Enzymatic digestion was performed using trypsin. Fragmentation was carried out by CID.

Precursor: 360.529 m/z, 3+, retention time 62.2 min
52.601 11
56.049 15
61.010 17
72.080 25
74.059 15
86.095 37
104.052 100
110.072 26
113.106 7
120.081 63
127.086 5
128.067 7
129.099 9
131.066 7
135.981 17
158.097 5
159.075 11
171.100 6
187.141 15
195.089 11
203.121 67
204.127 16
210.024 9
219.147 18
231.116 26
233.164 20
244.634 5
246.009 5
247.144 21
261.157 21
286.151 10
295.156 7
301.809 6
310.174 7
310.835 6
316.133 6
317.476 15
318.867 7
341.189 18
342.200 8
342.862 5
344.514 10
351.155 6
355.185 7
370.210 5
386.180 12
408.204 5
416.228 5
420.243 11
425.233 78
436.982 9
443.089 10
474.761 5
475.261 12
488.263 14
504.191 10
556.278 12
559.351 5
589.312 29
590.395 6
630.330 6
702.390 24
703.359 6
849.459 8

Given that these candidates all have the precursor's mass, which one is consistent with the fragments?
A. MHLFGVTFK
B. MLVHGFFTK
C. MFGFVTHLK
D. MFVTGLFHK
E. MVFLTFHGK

Best fit: E

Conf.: 0.99
Fragment annotation: 74.059 is y_1++, 341.189 is y_3, 171.100 is y_3++, 488.263 is y_4, 244.634 is y_4++, 589.312 is y_5, 295.156 is y_5++, 702.390 is y_6, 849.459 is y_7, 425.233 is y_7++, 474.761 is y_8++, 231.116 is b_2, 286.151 is y_5-H2O++, 416.228 is y_7-H2O++, 203.121 is a_2, 195.089 is internal-HG, 219.147 is internal-VF-CO, 233.164 is internal-FL-CO, 247.144 is internal-VF, 261.157 is internal-FL, 386.180 is internal-TFH, 72.080 is Imm-V, 86.095 is Imm-L/I, 104.052 is Imm-M, 110.072 is Imm-H, 120.081 is Imm-F